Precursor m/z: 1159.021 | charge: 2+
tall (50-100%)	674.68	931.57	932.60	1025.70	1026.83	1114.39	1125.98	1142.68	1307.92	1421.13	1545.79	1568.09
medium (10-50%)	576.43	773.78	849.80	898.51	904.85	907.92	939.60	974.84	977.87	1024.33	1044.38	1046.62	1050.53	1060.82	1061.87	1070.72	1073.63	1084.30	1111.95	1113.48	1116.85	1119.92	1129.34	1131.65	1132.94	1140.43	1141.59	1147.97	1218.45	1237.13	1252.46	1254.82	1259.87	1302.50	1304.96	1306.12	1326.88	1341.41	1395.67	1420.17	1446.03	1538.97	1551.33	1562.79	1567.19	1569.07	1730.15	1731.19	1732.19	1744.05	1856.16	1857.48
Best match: EDEDVYFDDESAEVVISSIR, probability 90%
PTMs: none
Elemental formula: C99H149N23O41
Theoretical neutral mass: 2316.0281 Da
Matched intensity: 16%
Bonds covered: 8 of 19
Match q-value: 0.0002
Observed mass: 2316.027 Da
Marked peaks:
674.68  y6
773.78  y7
1060.82  y10
1304.96  y12
1420.17  y13
1567.19  y14
1730.15  y15
898.51  b7
1856.16  b16
1306.12  y12 M+1

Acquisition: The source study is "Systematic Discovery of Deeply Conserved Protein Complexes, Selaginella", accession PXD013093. organism=Selaginella moellendorffii. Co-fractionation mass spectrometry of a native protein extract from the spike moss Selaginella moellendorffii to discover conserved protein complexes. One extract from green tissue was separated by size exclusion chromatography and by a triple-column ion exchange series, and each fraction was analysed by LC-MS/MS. Experimental condition: run type: fraction series; material: green tissue; extract: native protein extract, size exclusion chromatography; fraction: SEC fraction 12. The proteins underwent trypsin digestion. Spectra were acquired on Orbitrap Fusion Lumos. Fragment masses are of low resolution, good to about 0.5 m/z.